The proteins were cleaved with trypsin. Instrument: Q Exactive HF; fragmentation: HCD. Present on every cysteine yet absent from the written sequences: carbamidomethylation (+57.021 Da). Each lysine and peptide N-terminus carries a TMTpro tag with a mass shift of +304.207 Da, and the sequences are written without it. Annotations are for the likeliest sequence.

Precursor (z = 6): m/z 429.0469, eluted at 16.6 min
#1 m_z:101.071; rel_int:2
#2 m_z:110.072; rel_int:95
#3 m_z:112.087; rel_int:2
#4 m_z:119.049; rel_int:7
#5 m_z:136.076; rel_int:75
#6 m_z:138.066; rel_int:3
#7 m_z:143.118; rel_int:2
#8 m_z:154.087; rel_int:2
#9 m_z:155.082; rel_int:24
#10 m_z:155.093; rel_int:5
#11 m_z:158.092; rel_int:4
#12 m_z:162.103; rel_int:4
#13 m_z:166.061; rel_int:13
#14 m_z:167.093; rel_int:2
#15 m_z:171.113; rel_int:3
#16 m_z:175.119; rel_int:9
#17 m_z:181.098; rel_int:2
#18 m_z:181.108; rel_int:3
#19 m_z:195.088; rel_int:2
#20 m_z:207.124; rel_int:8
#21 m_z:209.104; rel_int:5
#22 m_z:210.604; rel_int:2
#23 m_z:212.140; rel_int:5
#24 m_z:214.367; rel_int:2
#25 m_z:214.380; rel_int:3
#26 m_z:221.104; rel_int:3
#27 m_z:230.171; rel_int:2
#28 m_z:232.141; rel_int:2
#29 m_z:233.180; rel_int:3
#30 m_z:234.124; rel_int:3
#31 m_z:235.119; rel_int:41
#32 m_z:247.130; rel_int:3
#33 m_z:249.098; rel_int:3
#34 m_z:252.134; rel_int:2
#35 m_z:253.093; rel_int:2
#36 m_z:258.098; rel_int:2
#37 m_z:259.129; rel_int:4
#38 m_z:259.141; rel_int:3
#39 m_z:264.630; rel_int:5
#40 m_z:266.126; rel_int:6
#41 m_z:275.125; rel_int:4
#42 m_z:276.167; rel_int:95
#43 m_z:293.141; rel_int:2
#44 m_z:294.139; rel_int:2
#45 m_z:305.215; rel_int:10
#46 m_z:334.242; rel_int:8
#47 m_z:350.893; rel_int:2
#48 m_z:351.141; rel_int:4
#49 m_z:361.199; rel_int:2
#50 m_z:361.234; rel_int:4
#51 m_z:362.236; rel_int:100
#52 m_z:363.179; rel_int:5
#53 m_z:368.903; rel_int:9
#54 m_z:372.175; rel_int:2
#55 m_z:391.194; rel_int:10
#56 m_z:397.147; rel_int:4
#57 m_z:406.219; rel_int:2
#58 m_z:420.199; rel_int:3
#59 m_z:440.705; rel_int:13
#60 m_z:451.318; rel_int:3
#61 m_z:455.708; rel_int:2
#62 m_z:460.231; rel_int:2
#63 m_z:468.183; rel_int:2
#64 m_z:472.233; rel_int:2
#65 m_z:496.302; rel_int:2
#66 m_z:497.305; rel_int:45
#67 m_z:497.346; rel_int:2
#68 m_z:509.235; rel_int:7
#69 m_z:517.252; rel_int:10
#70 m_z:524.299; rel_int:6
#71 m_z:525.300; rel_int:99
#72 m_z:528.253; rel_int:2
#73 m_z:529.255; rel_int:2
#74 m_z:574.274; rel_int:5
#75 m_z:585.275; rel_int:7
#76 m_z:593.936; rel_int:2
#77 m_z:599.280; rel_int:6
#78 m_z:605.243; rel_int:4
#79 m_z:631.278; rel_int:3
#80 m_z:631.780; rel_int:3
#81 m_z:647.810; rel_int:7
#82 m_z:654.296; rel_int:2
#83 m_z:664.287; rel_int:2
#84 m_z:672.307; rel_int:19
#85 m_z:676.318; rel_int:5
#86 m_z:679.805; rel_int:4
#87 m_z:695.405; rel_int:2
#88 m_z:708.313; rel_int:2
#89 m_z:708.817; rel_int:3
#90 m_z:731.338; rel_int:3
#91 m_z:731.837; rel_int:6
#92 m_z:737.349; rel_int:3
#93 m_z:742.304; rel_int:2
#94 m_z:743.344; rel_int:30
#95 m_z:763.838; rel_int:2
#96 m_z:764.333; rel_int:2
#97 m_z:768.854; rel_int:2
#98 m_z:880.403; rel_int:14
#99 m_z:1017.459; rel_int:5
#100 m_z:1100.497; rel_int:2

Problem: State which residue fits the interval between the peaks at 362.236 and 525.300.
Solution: Gap: 163.064 | Match: tyrosine (Y) | Residue mass: 163.063

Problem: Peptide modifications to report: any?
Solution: Modified: yes (oxidation on M12).

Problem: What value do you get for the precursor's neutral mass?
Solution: Subtract 1.00728 from the m/z and multiply the result by 6: 2568.238 Da.

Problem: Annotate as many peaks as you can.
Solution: {"175.12": "y1+", "276.17": "y2+", "391.19": "y3+", "528.25": "y4+", "264.63": "y4++", "585.28": "y5+", "293.14": "y5++", "672.31": "y6+", "743.34": "y7+", "372.18": "y7++", "880.40": "y8+", "440.71": "y8++", "294.14": "y8+++", "1017.46": "y9+", "509.24": "y9++", "631.28": "y11++", "679.81": "y12++", "708.31": "y13++", "362.24": "b1+", "525.30": "b2+", "695.41": "b4+", "158.09": "y1-NH3+", "259.14": "y2-NH3+", "654.30": "y6-H2O+", "1100.50": "y10-CH4SO+", "599.28": "y11-CH4SO++", "647.81": "y12-CH4SO++", "676.32": "y13-CH4SO++", "763.84": "y14-NH3++", "334.24": "a1+", "497.31": "a2+", "143.12": "LG-CO internal", "155.08": "GP internal", "167.09": "GH-CO internal", "171.11": "LG internal", "181.11": "HA-CO internal", "195.09": "GH internal", "207.12": "PH-CO internal", "209.10": "HA internal", "235.12": "PH internal", "247.13": "HH-CO internal", "252.13": "GPP internal", "253.09": "HD internal", "266.13": "HQ internal", "275.13": "HH internal", "363.18": "PHQ internal", "397.15": "SGHD internal", "420.20": "PHQG internal", "460.23": "PPHQ internal", "517.25": "PPHQG internal", "101.07": "Imm-Q", "110.07": "Imm-H", "112.09": "Imm-R-NH3", "136.08": "Imm-Y", "305.22": "tag ion", "631.78": "y11++ M+1", "708.82": "y13++ M+1", "764.33": "y14-NH3++ M+1"}

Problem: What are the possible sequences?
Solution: GYLGPPHQGPPM(ox)HHASGHDTR (confident, 99%)

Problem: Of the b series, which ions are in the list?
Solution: b1, b2 and b4.

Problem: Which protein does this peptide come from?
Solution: Cleavage stimulation factor subunit 2 tau variant (CSTF2T, Q9H0L4), residues 353 to 373.

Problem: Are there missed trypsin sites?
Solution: It has none.

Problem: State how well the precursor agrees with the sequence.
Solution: Since the calculated m/z is 429.0467, the error works out to +0.5 ppm.